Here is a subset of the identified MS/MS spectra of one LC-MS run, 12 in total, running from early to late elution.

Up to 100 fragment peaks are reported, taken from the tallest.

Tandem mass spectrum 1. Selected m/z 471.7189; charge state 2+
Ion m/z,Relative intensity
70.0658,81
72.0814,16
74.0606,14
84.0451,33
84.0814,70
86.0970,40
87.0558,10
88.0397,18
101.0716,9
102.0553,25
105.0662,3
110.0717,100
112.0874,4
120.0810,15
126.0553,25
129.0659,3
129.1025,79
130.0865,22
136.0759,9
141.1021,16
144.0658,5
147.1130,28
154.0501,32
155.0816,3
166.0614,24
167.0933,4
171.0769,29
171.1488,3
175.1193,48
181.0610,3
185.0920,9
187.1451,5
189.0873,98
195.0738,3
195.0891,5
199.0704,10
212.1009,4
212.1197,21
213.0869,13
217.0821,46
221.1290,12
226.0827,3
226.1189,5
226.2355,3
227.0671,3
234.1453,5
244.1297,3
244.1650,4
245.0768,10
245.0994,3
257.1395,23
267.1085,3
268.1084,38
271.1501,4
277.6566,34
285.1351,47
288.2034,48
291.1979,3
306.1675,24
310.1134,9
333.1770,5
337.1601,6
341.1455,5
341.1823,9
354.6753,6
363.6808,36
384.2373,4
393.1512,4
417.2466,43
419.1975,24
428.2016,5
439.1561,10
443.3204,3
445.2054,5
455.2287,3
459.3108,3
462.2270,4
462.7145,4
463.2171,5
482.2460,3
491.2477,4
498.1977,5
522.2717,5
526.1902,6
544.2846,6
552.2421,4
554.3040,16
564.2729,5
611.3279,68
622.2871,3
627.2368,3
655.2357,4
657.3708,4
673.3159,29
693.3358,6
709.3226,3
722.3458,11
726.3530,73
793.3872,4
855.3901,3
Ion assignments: y(1) = 175.1193, y(2) = 288.2034, y(3) = 417.2466, y(4) = 554.3040, y(4)++ = 277.6566, y(5) = 611.3279, y(5)++ = 306.1675, y(6) = 726.3530, y(6)++ = 363.6808, y(7) = 855.3901, y(7)++ = 428.2016, b(2) = 217.0821, b(5) = 526.1902, b(6) = 655.2357, y(6)-NH3 = 709.3226, y(6)-H2O++ = 354.6753, y(7)-H2O++ = 419.1975, b(2)-H2O = 199.0704, a(2) = 189.0873, a(5) = 498.1977, a(6) = 627.2368, prec-H2O++ = 462.7145, internal-GH-CO = 167.0933, internal-GH = 195.0891, internal-ED-H2O = 227.0671, internal-ED = 245.0768, internal-HE = 267.1085, internal-DGH = 310.1134, internal-EDGH = 439.1561, imm E-H2O = 84.0451, imm L/I = 86.0970, imm D = 88.0397, imm E = 102.0553, imm H = 110.0717, imm R-NH3 = 112.0874, prec-H2O++ M+1 = 463.2171
Proposed sequence: SEDGHEIR
Est. probability: 99%
Molecular formula: C37H59N13O16; Error: +3.2 ppm; Bond coverage: 7 of 7; Stretches of unproven order: none

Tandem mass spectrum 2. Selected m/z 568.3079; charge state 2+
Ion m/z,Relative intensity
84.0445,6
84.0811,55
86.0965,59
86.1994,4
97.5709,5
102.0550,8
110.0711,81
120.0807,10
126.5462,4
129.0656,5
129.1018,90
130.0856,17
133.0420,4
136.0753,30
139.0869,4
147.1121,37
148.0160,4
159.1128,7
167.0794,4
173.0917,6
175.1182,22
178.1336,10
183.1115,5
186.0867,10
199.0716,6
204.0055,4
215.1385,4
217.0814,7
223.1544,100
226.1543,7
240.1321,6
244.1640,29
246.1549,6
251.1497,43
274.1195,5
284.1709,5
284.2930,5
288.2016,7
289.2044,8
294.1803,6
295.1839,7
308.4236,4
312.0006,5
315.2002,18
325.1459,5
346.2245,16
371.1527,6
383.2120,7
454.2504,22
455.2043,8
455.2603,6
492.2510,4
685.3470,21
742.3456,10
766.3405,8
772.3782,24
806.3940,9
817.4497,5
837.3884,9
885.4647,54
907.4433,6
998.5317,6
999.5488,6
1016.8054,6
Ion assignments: y(1) = 147.1121, y(2) = 244.1640, y(3) = 315.2002, y(7) = 685.3470, y(8) = 772.3782, y(9) = 885.4647, b(2) = 251.1497, y(1)-H2O = 129.1018, y(1)-NH3 = 130.0856, y(2)-H2O = 226.1543, b(3)-H2O = 346.2245, a(2) = 223.1544, internal-PTGD = 371.1527, imm K-NH3 = 84.0811, imm L/I = 86.0965, imm H = 110.0711
Proposed sequence: HIISPTGDAPK
Est. probability: 99%
Molecular formula: C50H82N14O16; Error: -1.8 ppm; Bond coverage: 6 of 10; Stretches of unproven order: H1-I2, P5-D8

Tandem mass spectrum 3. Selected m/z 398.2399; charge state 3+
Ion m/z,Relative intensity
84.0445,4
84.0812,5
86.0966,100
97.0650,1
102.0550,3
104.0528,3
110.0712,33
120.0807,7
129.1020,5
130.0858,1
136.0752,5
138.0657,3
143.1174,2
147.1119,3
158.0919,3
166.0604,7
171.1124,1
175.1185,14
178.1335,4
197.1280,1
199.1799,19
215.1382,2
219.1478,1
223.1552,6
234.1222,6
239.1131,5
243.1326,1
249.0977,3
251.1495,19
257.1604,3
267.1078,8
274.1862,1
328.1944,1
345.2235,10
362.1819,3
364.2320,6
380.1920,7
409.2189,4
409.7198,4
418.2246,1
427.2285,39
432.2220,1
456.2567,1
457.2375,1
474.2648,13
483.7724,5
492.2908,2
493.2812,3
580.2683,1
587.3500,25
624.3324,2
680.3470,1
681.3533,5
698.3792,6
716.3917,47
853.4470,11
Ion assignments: y(1) = 175.1185, y(2) = 274.1862, y(3) = 345.2235, y(4) = 474.2648, y(5) = 587.3500, y(6) = 716.3917, y(7) = 853.4470, y(7)++ = 427.2285, y(8)++ = 483.7724, y(1)-NH3 = 158.0919, y(2)-NH3 = 257.1604, y(3)-NH3 = 328.1944, y(4)-H2O = 456.2567, y(4)-NH3 = 457.2375, y(6)-H2O = 698.3792, y(7)-H2O++ = 418.2246, a(2) = 199.1799, internal-AV-CO = 143.1174, internal-AV = 171.1124, internal-EI-CO = 215.1382, internal-LH-CO = 223.1552, internal-HE-CO = 239.1131, internal-EI = 243.1326, internal-HE-H2O = 249.0977, internal-LH = 251.1495, internal-HE = 267.1078, internal-LHE-H2O = 362.1819, internal-ILH = 364.2320, internal-LHE = 380.1920, imm E-H2O = 84.0445, imm L/I = 86.0966, imm E = 102.0550, imm H = 110.0712
Proposed sequence: IILHEIEAVR
Est. probability: 99%
Molecular formula: C54H93N15O15; Error: +0.3 ppm; Bond coverage: 8 of 9; Stretches of unproven order: none

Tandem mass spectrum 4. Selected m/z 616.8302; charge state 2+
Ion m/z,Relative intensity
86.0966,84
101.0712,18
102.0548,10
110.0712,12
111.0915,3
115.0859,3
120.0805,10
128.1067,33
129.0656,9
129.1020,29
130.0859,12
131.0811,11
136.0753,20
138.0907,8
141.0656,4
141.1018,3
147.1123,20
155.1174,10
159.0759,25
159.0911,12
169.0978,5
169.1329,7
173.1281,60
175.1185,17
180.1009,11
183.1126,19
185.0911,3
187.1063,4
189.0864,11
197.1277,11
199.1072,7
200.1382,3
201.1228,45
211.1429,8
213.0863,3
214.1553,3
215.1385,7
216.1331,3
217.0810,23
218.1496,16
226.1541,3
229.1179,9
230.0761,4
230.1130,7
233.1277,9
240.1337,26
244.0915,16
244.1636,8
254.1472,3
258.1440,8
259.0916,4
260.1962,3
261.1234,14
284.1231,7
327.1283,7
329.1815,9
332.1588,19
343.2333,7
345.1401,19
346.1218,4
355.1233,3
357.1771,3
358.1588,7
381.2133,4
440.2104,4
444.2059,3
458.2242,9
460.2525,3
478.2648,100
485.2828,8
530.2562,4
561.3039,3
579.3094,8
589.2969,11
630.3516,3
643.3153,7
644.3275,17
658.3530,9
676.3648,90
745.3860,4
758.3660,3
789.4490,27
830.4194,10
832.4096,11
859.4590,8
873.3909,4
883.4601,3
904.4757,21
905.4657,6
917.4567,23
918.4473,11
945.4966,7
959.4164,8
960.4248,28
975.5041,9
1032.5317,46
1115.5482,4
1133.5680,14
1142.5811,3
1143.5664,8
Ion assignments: y(1) = 147.1123, y(2) = 218.1496, y(3) = 381.2133, y(4) = 478.2648, y(5) = 579.3094, y(6) = 676.3648, y(7) = 789.4490, y(8) = 904.4757, y(9) = 975.5041, y(10) = 1032.5317, b(2) = 201.1228, b(3) = 258.1440, b(4) = 329.1815, b(5) = 444.2059, y(1)-H2O = 129.1020, y(1)-NH3 = 130.0859, y(2)-H2O = 200.1382, y(4)-H2O = 460.2525, y(5)-H2O = 561.3039, y(6)-H2O = 658.3530, b(2)-H2O = 183.1126, b(3)-H2O = 240.1337, a(2) = 173.1281, internal-GA-CO = 101.0712, internal-GA = 129.0656, internal-TG-CO = 131.0811, internal-TG-H2O = 141.0656, internal-TG = 159.0759, internal-PT = 199.1072, internal-LP = 211.1429, internal-DL = 229.1179, internal-TGA = 230.1130, internal-PY-CO = 233.1277, internal-GAD = 244.0915, internal-PY = 261.1234, internal-PYA = 332.1588, internal-TGAD = 345.1401, internal-GADL = 357.1771, internal-PTPYA = 530.2562, imm L/I = 86.0966, imm Y = 136.0753
Proposed sequence: VTGADLPTPYAK
Est. probability: 99%
Molecular formula: C56H89N13O18; Error: +0.8 ppm; Bond coverage: 10 of 11; Stretches of unproven order: V1-T2

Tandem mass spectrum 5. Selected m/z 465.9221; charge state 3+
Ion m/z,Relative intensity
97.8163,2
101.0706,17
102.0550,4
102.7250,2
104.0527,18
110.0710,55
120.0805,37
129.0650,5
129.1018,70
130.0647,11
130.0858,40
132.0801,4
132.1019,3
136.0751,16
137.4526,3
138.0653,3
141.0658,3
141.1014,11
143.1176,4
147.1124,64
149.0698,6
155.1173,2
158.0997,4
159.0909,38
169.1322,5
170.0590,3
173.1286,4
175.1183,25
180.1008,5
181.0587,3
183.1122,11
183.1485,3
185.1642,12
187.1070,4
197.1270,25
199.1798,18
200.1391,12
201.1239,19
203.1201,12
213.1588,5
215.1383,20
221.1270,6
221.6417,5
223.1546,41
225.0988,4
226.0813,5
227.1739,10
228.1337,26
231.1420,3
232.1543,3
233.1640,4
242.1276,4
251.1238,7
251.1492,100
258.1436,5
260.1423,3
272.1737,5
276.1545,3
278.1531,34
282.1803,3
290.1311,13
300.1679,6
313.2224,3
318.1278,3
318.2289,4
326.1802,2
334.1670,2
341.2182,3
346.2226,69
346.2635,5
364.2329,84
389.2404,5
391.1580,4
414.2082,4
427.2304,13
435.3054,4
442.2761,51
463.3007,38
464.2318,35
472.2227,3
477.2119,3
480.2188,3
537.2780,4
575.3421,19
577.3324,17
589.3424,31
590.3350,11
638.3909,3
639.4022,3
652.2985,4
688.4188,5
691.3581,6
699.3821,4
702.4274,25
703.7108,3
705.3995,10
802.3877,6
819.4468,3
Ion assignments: y(1) = 147.1124, y(2) = 278.1531, y(3) = 464.2318, y(5) = 691.3581, b(2) = 251.1492, b(3) = 364.2329, b(4) = 463.3007, b(4)++ = 232.1543, b(6) = 705.3995, b(7) = 819.4468, y(1)-H2O = 129.1018, y(1)-NH3 = 130.0858, y(2)-H2O = 260.1423, y(6)-NH3 = 802.3877, b(3)-H2O = 346.2226, a(2) = 223.1546, a(4) = 435.3054, internal-IV-CO = 185.1642, internal-LI-CO = 199.1798, internal-NI-CO = 200.1391, internal-IV = 213.1588, internal-LI = 227.1739, internal-NI = 228.1337, internal-IW-CO = 272.1737, internal-WM-CO = 290.1311, internal-IW = 300.1679, internal-WM = 318.1278, imm Q = 101.0706, imm M = 104.0527, imm H = 110.0710, imm W = 159.0909
Proposed sequence: HLIVNQNIWMK
Est. probability: 99%
Molecular formula: C64H102N18O15S; Error: -3.4 ppm; Bond coverage: 8 of 10; Stretches of unproven order: H1-L2, N5-Q6

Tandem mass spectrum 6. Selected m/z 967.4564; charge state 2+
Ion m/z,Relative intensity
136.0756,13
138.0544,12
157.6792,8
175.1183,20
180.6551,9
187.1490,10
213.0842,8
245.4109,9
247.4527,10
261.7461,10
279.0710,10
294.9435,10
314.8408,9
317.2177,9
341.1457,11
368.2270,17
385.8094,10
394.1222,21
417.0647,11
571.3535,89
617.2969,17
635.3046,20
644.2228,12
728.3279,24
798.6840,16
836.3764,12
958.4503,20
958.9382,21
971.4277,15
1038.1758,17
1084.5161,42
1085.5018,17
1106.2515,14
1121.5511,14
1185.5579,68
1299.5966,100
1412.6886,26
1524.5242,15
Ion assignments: y(1) = 175.1183, y(5) = 728.3279, y(7) = 971.4277, y(8) = 1084.5161, y(9) = 1185.5579, y(10) = 1299.5966, y(11) = 1412.6886, b(3) = 394.1222, b(5) = 635.3046, b(5)-H2O = 617.2969, prec-H2O++ = 958.4503, prec-NH3++ = 958.9382, imm Y = 136.0756
Proposed sequence: YDDKINTLNENEYFR
Est. probability: 90%
Molecular formula: C85H124N22O30; Error: +6.7 ppm; Bond coverage: 8 of 14; Stretches of unproven order: Y1-D3, N9-E10, N11-F14

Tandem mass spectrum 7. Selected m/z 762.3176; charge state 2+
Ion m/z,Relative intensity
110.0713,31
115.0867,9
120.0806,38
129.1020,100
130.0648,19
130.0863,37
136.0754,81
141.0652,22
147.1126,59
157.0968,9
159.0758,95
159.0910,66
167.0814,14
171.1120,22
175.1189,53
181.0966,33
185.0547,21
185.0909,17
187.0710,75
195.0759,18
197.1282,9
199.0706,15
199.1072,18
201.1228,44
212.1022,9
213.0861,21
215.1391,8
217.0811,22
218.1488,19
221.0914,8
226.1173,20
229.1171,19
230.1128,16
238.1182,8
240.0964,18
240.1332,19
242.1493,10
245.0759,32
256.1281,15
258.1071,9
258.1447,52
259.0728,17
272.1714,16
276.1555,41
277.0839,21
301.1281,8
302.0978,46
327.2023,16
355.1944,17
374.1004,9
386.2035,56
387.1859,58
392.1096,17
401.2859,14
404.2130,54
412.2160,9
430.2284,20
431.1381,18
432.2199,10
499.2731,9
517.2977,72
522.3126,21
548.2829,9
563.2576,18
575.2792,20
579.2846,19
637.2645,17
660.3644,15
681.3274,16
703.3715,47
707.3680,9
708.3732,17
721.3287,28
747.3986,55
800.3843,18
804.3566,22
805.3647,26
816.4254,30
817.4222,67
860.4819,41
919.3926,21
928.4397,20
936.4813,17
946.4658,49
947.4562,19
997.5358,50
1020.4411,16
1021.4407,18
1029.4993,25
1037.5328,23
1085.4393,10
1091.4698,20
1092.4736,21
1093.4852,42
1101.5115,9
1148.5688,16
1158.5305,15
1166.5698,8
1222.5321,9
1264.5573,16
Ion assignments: y(1) = 147.1126, y(2) = 276.1555, y(3) = 404.2130, y(4) = 517.2977, y(5) = 703.3715, y(6) = 817.4222, y(7) = 946.4658, y(8) = 1093.4852, y(9) = 1222.5321, b(2) = 187.0710, b(3) = 302.0978, b(4) = 431.1381, y(1)-H2O = 129.1020, y(1)-NH3 = 130.0863, y(2)-H2O = 258.1447, y(3)-H2O = 386.2035, y(3)-NH3 = 387.1859, y(6)-NH3 = 800.3843, y(7)-H2O = 928.4397, y(8)-CH4SO = 1029.4993, a(2) = 159.0758, internal-DEM[+15.9949]-H2O = 374.1004, internal-DEM[+15.9949] = 392.1096, imm W = 159.0910
Proposed sequence: DADEM[+15.9949]ENWLQEK
Est. probability: 99%
Molecular formula: C63H94N16O26S; Error: -2.6 ppm; Bond coverage: 10 of 11; Stretches of unproven order: D1-A2
Probable second peptide in the scan: IPSAVGYQPTLATDM[+15.9949]GTMQER, 3+, precursor 761.37. Ions: y(1) = 175.1189, y(3) = 432.2199, y(4) = 563.2576, y(6) = 721.3287, b(8) = 816.4254

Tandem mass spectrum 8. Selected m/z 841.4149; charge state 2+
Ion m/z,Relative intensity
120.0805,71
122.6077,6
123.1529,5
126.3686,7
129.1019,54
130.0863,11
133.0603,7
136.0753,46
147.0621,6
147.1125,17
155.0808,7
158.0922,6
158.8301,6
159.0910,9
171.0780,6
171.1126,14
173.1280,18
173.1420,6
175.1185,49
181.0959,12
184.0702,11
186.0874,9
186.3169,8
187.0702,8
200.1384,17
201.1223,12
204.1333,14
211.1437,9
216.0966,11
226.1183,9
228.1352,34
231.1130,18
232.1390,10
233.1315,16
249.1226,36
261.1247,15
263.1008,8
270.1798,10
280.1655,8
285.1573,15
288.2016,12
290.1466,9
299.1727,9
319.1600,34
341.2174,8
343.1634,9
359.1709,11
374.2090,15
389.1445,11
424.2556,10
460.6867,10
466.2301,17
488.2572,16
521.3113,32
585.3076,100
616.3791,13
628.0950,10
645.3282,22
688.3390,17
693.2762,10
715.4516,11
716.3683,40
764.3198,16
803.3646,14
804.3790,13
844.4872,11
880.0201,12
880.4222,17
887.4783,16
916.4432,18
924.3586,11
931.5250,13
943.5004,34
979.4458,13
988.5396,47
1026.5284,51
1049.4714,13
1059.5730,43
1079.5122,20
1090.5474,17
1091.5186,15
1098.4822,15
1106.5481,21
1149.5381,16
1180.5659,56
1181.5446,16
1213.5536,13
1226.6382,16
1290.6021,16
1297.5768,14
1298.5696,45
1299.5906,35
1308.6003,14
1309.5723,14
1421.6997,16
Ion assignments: y(1) = 175.1185, y(2) = 288.2016, y(6) = 688.3390, y(7) = 803.3646, y(8) = 916.4432, y(9) = 1079.5122, y(10) = 1180.5659, y(11) = 1308.6003, y(12) = 1421.6997, b(2) = 261.1247, b(3) = 374.2090, y(1)-NH3 = 158.0922, y(11)-H2O = 1290.6021, b(5)-H2O = 585.3076, a(2) = 233.1315, imm Y = 136.0753
Proposed sequence: M[+15.9949]LLQTYLDGNNDIR
Est. probability: 99%
Molecular formula: C71H116N20O25S; Error: +0.7 ppm; Bond coverage: 9 of 13; Stretches of unproven order: M1-L2, G9-D12

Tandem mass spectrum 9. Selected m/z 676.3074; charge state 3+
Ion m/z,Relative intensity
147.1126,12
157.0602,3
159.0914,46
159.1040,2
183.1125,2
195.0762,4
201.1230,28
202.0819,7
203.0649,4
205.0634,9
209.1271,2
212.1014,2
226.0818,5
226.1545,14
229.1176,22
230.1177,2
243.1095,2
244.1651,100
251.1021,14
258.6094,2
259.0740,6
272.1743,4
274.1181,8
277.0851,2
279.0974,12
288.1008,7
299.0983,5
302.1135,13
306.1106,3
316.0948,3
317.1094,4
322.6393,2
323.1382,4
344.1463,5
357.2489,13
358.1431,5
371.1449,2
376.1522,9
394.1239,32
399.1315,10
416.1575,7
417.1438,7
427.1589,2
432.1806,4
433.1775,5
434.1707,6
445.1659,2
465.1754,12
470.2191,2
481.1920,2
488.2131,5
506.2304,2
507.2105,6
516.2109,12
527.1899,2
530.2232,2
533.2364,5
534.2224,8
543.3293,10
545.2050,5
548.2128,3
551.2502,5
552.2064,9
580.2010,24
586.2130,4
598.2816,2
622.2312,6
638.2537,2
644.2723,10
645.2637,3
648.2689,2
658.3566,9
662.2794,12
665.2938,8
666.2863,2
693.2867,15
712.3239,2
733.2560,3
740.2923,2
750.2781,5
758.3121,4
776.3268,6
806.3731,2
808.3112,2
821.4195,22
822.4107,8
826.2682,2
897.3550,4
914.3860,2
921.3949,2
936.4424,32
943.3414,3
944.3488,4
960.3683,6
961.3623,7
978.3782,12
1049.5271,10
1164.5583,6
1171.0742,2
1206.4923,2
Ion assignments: y(1) = 147.1126, y(2) = 244.1651, y(3) = 357.2489, y(4) = 543.3293, y(5) = 658.3566, y(6) = 821.4195, y(7) = 936.4424, y(8) = 1049.5271, y(9) = 1164.5583, b(2) = 229.1176, b(3) = 376.1522, b(4) = 433.1775, b(5) = 534.2224, b(6) = 662.2794, b(7) = 776.3268, b(9) = 978.3782, b(11) = 1206.4923, y(2)-H2O = 226.1545, b(3)-H2O = 358.1431, b(5)-H2O = 516.2109, b(6)-CH4SO = 598.2816, b(6)-H2O = 644.2723, b(7)-CH4SO = 712.3239, b(7)-H2O = 758.3121, b(9)-CH4SO = 914.3860, b(9)-H2O = 960.3683, b(9)-NH3 = 961.3623, a(2) = 201.1230, a(5) = 506.2304, internal-NS = 202.0819, internal-SD = 203.0649, internal-M[+15.9949]G = 205.0634, internal-QN = 243.1095, internal-DY-CO = 251.1021, internal-EM[+15.9949]-H2O = 259.0740, internal-DW-CO = 274.1181, internal-EM[+15.9949] = 277.0851, internal-DY = 279.0974, internal-M[+15.9949]GT-H2O = 288.1008, internal-NSD-H2O = 299.0983, internal-DW = 302.1135, internal-M[+15.9949]GT = 306.1106, internal-NSD = 317.1094, internal-DID = 344.1463, internal-DYD = 394.1239, internal-M[+15.9949]GTQ = 434.1707, internal-QNSD = 445.1659, internal-YDW = 465.1754, internal-DIDY = 507.2105, internal-DYDW = 580.2010, imm W = 159.0914
Proposed sequence: VEM[+15.9949]GTQNSDIDYDWIPK
Est. probability: 99%
Molecular formula: C88H131N21O32S; Error: +0.7 ppm; Bond coverage: 15 of 16; Stretches of unproven order: V1-E2

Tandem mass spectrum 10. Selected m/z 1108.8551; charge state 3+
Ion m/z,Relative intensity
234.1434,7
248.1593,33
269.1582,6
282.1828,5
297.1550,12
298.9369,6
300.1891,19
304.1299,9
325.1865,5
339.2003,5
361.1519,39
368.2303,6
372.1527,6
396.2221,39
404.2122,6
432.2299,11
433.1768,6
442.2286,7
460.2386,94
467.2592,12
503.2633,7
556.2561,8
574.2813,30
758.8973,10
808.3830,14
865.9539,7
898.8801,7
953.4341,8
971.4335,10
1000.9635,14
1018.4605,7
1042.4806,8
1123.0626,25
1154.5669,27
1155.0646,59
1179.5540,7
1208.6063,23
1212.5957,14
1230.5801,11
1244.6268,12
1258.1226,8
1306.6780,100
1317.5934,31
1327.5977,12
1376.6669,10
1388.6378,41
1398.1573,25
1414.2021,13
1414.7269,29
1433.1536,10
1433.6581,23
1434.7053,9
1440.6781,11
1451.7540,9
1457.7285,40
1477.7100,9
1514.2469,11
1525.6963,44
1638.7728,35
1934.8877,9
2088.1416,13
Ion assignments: y(2) = 248.1593, y(4) = 460.2386, y(5) = 574.2813, y(7) = 808.3830, y(8) = 971.4335, y(9) = 1042.4806, y(12) = 1317.5934, y(13) = 1388.6378, y(14) = 1525.6963, y(15) = 1638.7728, y(21)++ = 1154.5669, b(4) = 361.1519, b(27)++ = 1433.1536, y(4)-H2O = 442.2286, y(8)-H2O = 953.4341, b(4)-CH4SO = 297.1550, b(5)-CH4SO = 396.2221, b(6)-CH4SO = 467.2592, internal-VGM[+15.9949] = 304.1299, internal-NPL = 325.1865, internal-QEN = 372.1527, internal-M[+15.9949]VAD = 433.1768, y(21)++ M+1 = 1155.0646, b(27)++ M+1 = 1433.6581
Proposed sequence: GVGM[+15.9949]VADQENPLVM[+15.9949]NVLHASSTAYSFNPDTK
Est. probability: 90%
Molecular formula: C142H222N38O50S2; Error: -0.1 ppm; Bond coverage: 12 of 30; Stretches of unproven order: G1-M4, V5-N10, P11-V16, S20-T22, S25-F26, P28-D29, T30-K31

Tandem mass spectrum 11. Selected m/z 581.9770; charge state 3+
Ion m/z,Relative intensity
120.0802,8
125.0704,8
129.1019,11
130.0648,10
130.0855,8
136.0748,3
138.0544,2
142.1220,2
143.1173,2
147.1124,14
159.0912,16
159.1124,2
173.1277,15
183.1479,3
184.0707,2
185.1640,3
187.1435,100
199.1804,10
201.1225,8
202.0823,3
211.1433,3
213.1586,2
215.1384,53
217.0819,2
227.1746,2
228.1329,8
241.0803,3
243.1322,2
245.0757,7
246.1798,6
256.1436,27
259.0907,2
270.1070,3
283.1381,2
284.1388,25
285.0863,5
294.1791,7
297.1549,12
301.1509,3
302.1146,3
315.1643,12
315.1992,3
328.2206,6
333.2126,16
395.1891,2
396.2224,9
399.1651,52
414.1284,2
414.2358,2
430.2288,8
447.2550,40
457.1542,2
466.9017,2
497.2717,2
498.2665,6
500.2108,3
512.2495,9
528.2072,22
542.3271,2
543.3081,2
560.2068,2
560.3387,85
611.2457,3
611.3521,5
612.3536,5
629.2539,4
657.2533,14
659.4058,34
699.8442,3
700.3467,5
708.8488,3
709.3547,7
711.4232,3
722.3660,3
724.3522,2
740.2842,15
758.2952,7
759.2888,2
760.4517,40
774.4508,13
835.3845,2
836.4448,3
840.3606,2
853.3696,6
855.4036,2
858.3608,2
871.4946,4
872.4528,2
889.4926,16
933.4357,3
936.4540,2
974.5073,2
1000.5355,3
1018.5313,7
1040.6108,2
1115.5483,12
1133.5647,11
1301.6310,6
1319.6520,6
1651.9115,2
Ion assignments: y(1) = 147.1124, y(2) = 246.1798, y(3) = 333.2126, y(4) = 447.2550, y(5) = 560.3387, y(6) = 659.4058, y(7) = 760.4517, y(8) = 889.4926, y(9) = 1018.5313, y(10) = 1133.5647, y(11) = 1319.6520, y(12)++ = 708.8488, b(2) = 215.1384, b(3) = 328.2206, b(5) = 611.3521, y(1)-H2O = 129.1019, y(1)-NH3 = 130.0855, y(3)-H2O = 315.1992, y(4)-NH3 = 430.2288, y(5)-H2O = 542.3271, y(5)-NH3 = 543.3081, y(8)-H2O = 871.4946, y(9)-H2O = 1000.5355, y(10)-H2O = 1115.5483, y(11)-H2O = 1301.6310, y(12)-H2O++ = 699.8442, a(2) = 187.1435, prec++ = 872.4528, internal-TV-CO = 173.1277, internal-LP-CO = 183.1479, internal-NS-H2O = 184.0707, internal-VI-CO = 185.1640, internal-IL-CO = 199.1804, internal-TV = 201.1225, internal-NS = 202.0823, internal-LP = 211.1433, internal-VI = 213.1586, internal-DE-CO = 217.0819, internal-IL = 227.1746, internal-IN = 228.1329, internal-EE-H2O = 241.0803, internal-DE = 245.0757, internal-PW-CO = 256.1436, internal-EE = 259.0907, internal-NSV-H2O = 283.1381, internal-PW = 284.1388, internal-INS-H2O = 297.1549, internal-NSV = 301.1509, internal-WD = 302.1146, internal-INS = 315.1643, internal-PWD = 399.1651, internal-VINS = 414.2358, internal-LPWD = 512.2495, internal-PWDE = 528.2072, internal-PWDEE = 657.2533, internal-PWDEET = 758.2952, imm W = 159.0912, y(12)-H2O++ M+1 = 700.3467
Proposed sequence: TILPWDEETVINSVK
Est. probability: 99%
Molecular formula: C79H126N18O26; Error: +0.1 ppm; Bond coverage: 13 of 14; Stretches of unproven order: T1-I2

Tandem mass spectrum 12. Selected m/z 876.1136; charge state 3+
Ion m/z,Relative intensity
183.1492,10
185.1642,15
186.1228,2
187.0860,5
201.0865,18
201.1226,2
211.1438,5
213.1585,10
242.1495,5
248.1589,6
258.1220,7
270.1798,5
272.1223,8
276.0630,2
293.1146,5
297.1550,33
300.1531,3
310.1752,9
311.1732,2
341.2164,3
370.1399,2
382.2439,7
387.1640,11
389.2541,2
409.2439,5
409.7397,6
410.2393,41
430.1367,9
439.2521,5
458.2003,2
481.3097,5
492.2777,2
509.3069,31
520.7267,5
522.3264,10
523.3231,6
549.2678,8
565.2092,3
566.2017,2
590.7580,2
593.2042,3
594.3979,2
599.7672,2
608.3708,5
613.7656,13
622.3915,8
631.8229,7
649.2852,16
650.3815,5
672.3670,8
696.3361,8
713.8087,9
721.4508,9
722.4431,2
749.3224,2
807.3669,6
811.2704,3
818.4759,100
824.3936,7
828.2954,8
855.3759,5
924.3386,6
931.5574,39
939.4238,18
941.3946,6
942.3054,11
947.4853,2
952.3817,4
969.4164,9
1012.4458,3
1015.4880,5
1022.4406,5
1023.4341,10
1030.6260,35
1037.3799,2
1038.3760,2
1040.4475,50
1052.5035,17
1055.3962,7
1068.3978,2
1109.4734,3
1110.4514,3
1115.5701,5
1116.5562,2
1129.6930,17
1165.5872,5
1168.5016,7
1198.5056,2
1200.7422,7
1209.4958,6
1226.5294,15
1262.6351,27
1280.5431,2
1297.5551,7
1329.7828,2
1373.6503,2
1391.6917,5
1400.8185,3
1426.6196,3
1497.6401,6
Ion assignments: y(2) = 310.1752, y(3) = 409.2439, y(4) = 522.3264, y(5) = 650.3815, y(7) = 818.4759, y(7)++ = 409.7397, y(8) = 931.5574, y(9) = 1030.6260, y(10) = 1129.6930, y(11) = 1200.7422, y(12) = 1329.7828, y(13) = 1400.8185, b(2) = 213.1585, b(3) = 270.1798, b(7) = 855.3759, b(8) = 969.4164, b(9) = 1040.4475, b(10) = 1226.5294, b(11) = 1297.5551, b(12) = 1426.6196, b(13) = 1497.6401, b(8)-NH3 = 952.3817, b(9)-H2O = 1022.4406, b(9)-NH3 = 1023.4341, b(10)-NH3 = 1209.4958, b(11)-NH3 = 1280.5431, a(2) = 185.1642, a(9) = 1012.4458, internal-LP-CO = 183.1492, internal-AE = 201.0865, internal-LP = 211.1438, internal-QL = 242.1495, internal-AW = 258.1220, internal-AEA = 272.1223, internal-C[+57.0215]D = 276.0630, internal-PAQ = 297.1550, internal-EAV = 300.1531, internal-QLV = 341.2164, internal-WAE = 387.1640, internal-LPAQ = 410.2393, internal-AWAE = 458.2003, internal-PAQLV = 509.3069, internal-PAQLVY = 672.3670
Proposed sequence: VIGFC[+57.0215]DYNAWAEAVVLPAQLVYK
Est. probability: 99%
Molecular formula: C124H184N28O33S; Error: -4.2 ppm; Bond coverage: 16 of 22; Stretches of unproven order: V1-I2, F4-Y7, P17-A18, Y22-K23

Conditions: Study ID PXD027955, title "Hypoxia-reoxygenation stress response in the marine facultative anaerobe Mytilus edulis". Sample organism: Mytilus edulis. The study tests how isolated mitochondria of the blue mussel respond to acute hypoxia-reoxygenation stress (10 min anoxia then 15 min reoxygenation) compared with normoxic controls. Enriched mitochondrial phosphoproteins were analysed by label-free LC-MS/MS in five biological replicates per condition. Recorded for this sample: material: digestive gland mitochondria; extract: phosphoprotein enrichment; treatment: hypoxia-reoxygenation (10 min anoxia, 15 min reoxygenation). Peptides were generated by digestion with trypsin. MS/MS acquired on Q Exactive.